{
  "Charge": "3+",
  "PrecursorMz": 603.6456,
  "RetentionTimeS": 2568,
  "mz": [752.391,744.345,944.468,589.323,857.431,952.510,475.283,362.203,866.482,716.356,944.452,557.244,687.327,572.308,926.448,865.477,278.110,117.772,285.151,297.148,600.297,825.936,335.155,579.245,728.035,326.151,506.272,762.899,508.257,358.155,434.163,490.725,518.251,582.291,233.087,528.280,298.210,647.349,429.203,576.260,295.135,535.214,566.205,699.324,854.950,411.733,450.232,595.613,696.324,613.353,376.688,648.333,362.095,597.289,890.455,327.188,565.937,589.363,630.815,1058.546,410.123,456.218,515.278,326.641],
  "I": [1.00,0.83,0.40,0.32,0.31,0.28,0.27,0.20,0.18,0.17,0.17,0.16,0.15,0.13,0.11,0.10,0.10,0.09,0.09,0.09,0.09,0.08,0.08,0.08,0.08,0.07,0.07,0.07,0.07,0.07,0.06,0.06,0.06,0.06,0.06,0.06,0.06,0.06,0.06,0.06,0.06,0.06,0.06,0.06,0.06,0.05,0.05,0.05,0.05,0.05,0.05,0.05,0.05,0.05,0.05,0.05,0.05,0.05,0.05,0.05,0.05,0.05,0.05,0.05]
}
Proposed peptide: KIEDNSGLSIYNLGTGK
Confidence: uncertain, 50%
Could also be: KLEDNSGLSIYNLGTGK - uncertain, 50%
Measured neutral mass: 1807.915 Da
Fragment ions under the best match:
* 362.20 = y4
* 475.28 = y5
* 589.32 = y6
* 752.39 = y7
* 865.48 = y8
* 952.51 = y9
* 600.30 = b5
* 687.33 = b6
* 744.35 = b7
* 857.43 = b8
* 944.47 = b9
* 572.31 = y6-17
* 582.29 = b5-18
* 926.45 = b9-18
* 716.36 = a7

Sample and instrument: Protein cleavage by trypsin.